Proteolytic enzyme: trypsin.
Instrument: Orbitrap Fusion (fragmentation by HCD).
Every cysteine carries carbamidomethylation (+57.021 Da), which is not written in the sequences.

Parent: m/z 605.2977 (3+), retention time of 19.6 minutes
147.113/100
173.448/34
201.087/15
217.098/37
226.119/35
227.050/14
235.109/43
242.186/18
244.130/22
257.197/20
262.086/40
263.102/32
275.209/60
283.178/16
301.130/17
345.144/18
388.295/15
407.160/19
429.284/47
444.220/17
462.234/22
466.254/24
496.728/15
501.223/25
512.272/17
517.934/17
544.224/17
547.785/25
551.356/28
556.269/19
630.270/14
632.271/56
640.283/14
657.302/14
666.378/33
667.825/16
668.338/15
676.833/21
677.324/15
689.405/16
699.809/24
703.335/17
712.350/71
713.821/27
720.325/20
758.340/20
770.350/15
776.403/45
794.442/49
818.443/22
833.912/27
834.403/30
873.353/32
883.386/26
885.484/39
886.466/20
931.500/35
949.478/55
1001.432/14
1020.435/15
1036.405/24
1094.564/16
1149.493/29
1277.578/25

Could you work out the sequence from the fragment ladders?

Given a precursor m/z of 605.2977 and a charge of 3+, the neutral mass equals 1812.871 Da.

We read the y series from the C-terminus, starting from water plus a proton (19.018):
y1 147.113: +128.095 = K
y2 275.209: +128.096 = K
y3 388.295: +113.086 = L/I
y4 551.356: +163.061 = Y
y5 666.378: +115.022 = D
y6 794.442: +128.064 = Q
y7 931.500: +137.058 = H
y8 1094.564: +163.064 = Y
Step from the last y ion to MH+: 719.31 = a stretch that the mass alone does not identify

b series, reading in from the N-terminus, initial value a proton (1.007):
b2 263.102: +262.095 = maybe D + F, or M + M; order not shown
b4 462.234: +199.132 = maybe A + K; order not shown
b6 720.325: +258.091 = perhaps E + E
b7 883.386: +163.061 = Y
b8 1020.435: +137.049 = H

That gives [gap 262.095][gap 199.132][gap 258.091]YHQDYLKK; these steps do not settle the rest. I and L are not distinguished.

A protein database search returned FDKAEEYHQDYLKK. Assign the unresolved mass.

- FD: calculated 262.095, observed 262.095
- KA: calculated 199.132, observed 199.132
- EE: calculated 258.085, observed 258.091
Whole peptide: calculated 1812.868 Da, measured 1812.871.

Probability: 99%
Annotation:
147.113  y1+
201.087  internal AE
235.109  a2+
242.186  internal LK
244.130  internal DK
257.197  y2-H2O+
263.102  b2+
275.209  y2+
301.130  internal YH
388.295  y3+
407.160  internal QDY
444.220  b4-H2O+
462.234  b4+
466.254  y7++
517.934  y12+++
547.785  y8++
551.356  y4+
632.271  b10++
666.378  y5+
667.825  y10-H2O++
676.833  y10++
703.335  y11-H2O++
712.350  y11++
720.325  b6+
770.350  b12++
776.403  y12++
794.442  y6+
833.912  y13++
834.403  b13++
883.386  b7+
931.500  y7+
1020.435  b8+
1094.564  y8+